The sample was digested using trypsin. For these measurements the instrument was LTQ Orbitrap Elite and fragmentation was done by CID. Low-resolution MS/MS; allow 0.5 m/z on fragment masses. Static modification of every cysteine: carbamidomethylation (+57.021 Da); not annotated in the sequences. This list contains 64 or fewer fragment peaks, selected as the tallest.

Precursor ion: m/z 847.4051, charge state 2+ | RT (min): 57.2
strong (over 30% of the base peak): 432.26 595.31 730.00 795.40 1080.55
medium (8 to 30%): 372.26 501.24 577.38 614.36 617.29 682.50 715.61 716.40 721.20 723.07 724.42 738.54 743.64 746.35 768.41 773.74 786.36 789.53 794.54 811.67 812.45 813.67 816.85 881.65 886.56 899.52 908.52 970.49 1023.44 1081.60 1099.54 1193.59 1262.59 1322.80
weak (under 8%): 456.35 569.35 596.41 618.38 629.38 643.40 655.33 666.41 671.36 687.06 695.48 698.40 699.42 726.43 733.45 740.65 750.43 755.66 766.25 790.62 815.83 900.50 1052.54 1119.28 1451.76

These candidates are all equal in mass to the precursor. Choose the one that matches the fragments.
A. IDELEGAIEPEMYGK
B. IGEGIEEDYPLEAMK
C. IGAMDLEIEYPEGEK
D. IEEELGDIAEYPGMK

D, which is IEEELGDIAEYPGMK. Per candidate, the matched b and y ions number 4 for A, 1 for B, 3 for C and 21 for D.

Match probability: 0.99
Annotated peaks: y4 = 432.26 | y5 +Y = 595.31 | y6 +E = 724.42 | y7 +A = 795.40 | y8 +I = 908.52 | y9 +D = 1023.44 | y10 +G = 1080.55 | y11 +L = 1193.59 | y13 +EE = 1451.76 | y13^2 = 726.43 | b3 +IEE = 372.26 | b4 +E = 501.24 | b5 +L = 614.36 | b6 +G = 671.36 | b7 +D = 786.36 | b8 +I = 899.52 | b9 +A = 970.49 | b10 +E = 1099.54 | b11 +Y = 1262.59 | y5-H2O = 577.38 | b7-H2O = 768.41 | a6 = 643.40 | b8 iso1 = 900.50 | y10 iso1 = 1081.60